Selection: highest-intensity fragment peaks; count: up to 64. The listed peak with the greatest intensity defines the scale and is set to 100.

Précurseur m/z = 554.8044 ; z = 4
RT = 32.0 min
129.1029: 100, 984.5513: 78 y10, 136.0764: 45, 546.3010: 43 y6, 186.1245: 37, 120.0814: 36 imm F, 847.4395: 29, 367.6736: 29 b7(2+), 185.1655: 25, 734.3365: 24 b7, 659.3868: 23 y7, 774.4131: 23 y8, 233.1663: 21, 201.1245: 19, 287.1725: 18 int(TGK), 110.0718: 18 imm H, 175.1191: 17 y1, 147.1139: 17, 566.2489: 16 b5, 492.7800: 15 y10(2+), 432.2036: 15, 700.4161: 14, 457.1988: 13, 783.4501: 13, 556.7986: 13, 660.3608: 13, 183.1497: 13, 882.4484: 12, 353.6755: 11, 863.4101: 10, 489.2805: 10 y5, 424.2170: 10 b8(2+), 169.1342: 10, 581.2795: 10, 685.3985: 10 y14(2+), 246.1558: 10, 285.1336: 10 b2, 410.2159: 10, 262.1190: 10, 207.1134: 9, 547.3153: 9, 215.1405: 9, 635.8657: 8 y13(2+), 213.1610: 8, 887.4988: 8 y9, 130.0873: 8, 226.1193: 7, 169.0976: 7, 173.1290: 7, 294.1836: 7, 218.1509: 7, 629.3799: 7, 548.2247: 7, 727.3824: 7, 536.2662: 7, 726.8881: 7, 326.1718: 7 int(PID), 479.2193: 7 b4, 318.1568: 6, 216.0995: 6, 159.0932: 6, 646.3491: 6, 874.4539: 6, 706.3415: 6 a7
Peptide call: FHGHSPAIVTGKPIDLGGSLGR (very high, 99%)
Modified residues: none; Calculated mass: 2215.1862 Da; Error: +1.0 ppm; Matched intensity: 40%; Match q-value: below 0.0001; Order not fixed by the main ion series: F1-H2, G3-H4, P6-A7, T10-K12, G18-G21

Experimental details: The enzyme used for digestion was trypsin. The method of fragmentation was HCD.